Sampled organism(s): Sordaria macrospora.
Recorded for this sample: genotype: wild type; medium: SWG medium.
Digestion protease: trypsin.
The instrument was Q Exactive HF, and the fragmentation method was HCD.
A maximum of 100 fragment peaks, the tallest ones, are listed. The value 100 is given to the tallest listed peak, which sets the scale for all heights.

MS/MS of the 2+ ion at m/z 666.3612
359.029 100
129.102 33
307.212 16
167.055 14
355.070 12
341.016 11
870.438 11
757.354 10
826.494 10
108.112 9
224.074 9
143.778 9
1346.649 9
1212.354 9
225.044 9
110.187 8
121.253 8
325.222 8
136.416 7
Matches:
1) KPVHLTAAM[Oxidation]GYK (probable)
Mods: oxidation on M9; Elemental formula: C60H98N16O16S; Calculated mass: 1330.7067 Da; Mass error: +0.8 ppm; Share of listed intensity explained: 26%; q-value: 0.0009; Precursor neutral mass: 1330.708 Da; Residues whose order the peaks leave open: K1-V3, T6-K12
Peak annotations: 757.354 y7 | 870.438 y8 | 325.222 b3 | 129.102 y1-H2O | 307.212 b3-H2O